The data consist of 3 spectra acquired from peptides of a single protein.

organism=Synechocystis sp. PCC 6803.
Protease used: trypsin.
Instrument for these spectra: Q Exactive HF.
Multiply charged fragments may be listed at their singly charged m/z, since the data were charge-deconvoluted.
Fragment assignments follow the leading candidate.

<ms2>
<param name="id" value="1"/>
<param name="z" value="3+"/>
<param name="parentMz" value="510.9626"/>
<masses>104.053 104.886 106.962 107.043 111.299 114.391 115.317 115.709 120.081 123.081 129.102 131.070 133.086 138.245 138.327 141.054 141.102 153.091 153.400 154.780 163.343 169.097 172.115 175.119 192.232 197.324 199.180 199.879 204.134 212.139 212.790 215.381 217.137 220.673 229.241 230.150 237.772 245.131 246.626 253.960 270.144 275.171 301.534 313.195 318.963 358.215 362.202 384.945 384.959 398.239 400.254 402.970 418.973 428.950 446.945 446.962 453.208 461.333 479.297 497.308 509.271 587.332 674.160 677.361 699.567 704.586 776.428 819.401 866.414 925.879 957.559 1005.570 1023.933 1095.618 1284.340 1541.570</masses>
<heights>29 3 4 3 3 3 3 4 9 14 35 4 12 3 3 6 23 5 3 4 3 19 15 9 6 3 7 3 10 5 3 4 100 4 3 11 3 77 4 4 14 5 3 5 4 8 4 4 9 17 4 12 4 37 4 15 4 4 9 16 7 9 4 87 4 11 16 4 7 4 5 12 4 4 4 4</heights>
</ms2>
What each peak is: {"217.137": "a2", "677.361": "y7", "245.131": "b2", "129.102": "y1-H2O", "104.053": "immonium M", "141.102": "internal PA-CO", "169.097": "internal PA", "398.239": "internal PATK", "776.428": "y8", "497.308": "internal PATKV", "270.144": "internal PAT", "1005.570": "y10", "230.150": "internal TK", "204.134": "y2", "587.332": "y12 2+", "120.081": "immonium F", "358.215": "b3", "509.271": "y5", "212.139": "internal TK-H2O", "275.171": "y3", "362.202": "y4", "400.254": "internal ATKV", "246.626": "y5-NH3 2+"}
Putative peptide: MLIPATKVPAFSAGK
How sure: 0.99
Competing matches: n/a

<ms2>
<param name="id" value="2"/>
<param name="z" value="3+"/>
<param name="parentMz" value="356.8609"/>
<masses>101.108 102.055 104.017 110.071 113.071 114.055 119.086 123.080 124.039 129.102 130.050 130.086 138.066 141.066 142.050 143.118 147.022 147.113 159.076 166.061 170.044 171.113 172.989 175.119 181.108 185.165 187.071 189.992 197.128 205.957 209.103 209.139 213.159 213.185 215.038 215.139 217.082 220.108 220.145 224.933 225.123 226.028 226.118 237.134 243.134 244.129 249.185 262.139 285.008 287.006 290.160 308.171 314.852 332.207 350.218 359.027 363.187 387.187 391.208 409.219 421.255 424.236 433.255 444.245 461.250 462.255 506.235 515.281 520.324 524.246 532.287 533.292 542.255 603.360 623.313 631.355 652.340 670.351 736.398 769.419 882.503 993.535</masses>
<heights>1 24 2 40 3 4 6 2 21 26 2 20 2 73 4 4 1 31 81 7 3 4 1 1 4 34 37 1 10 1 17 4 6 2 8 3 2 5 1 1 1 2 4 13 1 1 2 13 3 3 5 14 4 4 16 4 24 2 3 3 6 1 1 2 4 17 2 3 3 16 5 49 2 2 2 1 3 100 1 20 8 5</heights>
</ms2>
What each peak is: {"670.351": "y6", "159.076": "a2", "533.292": "y5", "110.071": "immonium H", "187.071": "b2", "185.165": "internal LV-CO", "147.113": "y1", "129.102": "y1-H2O", "363.187": "y3", "102.055": "immonium E", "130.086": "y1-NH3", "769.419": "y7", "462.255": "y4", "209.103": "internal HA", "350.218": "internal LVH", "308.171": "internal VHA", "262.139": "y2", "237.134": "internal VH", "882.503": "y8", "421.255": "internal LVHA", "213.159": "internal LV", "993.535": "y9-H2O", "209.139": "internal VH-CO", "143.118": "internal AV-CO", "181.108": "internal HA-CO", "171.113": "internal AV", "409.219": "internal HAVT", "215.139": "internal EL-CO", "652.340": "y6-H2O", "515.281": "y5-H2O", "387.187": "internal AVTD", "444.245": "y4-H2O", "217.082": "internal TD", "244.129": "y2-H2O", "101.108": "immonium K", "225.123": "internal EL-H2O", "243.134": "internal EL"}
Putative peptide: GELVHAVTDK
How sure: 0.99
Competing matches: n/a

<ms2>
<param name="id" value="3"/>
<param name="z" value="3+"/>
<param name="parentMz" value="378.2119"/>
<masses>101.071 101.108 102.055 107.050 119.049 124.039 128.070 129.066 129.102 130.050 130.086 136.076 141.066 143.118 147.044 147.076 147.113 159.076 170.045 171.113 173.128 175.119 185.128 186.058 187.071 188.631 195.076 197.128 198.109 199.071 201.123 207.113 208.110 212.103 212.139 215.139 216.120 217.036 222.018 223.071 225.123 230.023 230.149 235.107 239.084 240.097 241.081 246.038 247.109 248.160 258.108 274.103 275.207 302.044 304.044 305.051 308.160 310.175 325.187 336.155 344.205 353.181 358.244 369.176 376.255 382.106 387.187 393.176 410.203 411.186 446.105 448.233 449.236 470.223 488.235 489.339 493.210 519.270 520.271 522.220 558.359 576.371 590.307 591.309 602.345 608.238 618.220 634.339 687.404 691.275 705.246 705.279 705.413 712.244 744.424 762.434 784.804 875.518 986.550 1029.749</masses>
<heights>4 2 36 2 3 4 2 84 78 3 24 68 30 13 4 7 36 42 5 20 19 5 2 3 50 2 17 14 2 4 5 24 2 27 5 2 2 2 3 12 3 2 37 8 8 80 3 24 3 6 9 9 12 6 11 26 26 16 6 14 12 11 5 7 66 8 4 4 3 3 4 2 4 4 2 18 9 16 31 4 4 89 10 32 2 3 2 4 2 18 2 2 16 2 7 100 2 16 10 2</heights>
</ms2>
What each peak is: {"762.434": "y7", "576.371": "y5", "240.097": "b2-H2O", "129.102": "y1-H2O", "376.255": "y3", "102.055": "a1", "147.113": "y1", "130.086": "y1-NH3", "489.339": "y4", "875.518": "y8", "705.413": "y6", "344.205": "y6-H2O 2+", "275.207": "y2", "353.181": "b3-H2O", "986.550": "y9-NH3", "258.108": "b2", "274.103": "internal GES", "744.424": "y7-H2O", "358.244": "y3-H2O", "387.187": "internal LGES", "101.071": "immonium Q", "558.359": "y5-H2O", "241.081": "b2-NH3", "410.203": "b4-H2O", "411.186": "b4-NH3", "101.108": "immonium K", "188.631": "y3 2+", "687.404": "y6-H2O"}
Putative peptide: EQLGESITKK
How sure: 0.99
Competing matches: n/a

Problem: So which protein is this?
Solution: DNA-binding protein HU (hup, P73418).

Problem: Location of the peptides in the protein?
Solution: GELVHAVTDK (4-13), EQLGESITKK (16-25), MLIPATKVPAFSAGK (75-89).

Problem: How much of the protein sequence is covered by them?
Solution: The peptides cover 35 of the 100 residues, i.e. 35%.